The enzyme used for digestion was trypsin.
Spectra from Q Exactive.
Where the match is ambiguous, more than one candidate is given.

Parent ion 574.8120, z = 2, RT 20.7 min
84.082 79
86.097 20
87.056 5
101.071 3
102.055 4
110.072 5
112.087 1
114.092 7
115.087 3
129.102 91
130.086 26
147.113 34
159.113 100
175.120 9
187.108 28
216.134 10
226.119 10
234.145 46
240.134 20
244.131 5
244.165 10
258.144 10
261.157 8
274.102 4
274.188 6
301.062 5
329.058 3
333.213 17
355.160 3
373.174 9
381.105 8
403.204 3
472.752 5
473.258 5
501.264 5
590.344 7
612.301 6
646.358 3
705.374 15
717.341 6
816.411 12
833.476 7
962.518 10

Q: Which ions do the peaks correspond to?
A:
y1 +K	147.113
y2 +S	234.145
y3 +V	333.213
y6 +SAV	590.344
y7 +D	705.374
y8 +K	833.476
y9 +E	962.518
b2 +SV	187.108
b7	717.341
b8 +V	816.411
y1-H2O	129.102
y1-NH3	130.086
y2-H2O	216.134
y9-H2O^2	472.752
a2	159.113
int(EK-H2O)	240.134
int(KD)	244.131
int(EK)	258.144
int(DSA)	274.102
int(EKD-H2O)	355.160
int(EKD)	373.174
K-NH3 immonium	84.082
E immonium	102.055

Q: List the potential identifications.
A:
1. SVEKDSAVVSK, probability 99%

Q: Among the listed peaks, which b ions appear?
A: b2, b7 and b8.

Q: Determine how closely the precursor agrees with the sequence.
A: The calculated value is m/z 574.8115, and the resulting error is +0.9 ppm.

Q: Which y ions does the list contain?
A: y1, y2, y3, y6, y7, y8 and y9.

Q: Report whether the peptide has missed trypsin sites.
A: Yes, 1: after K4.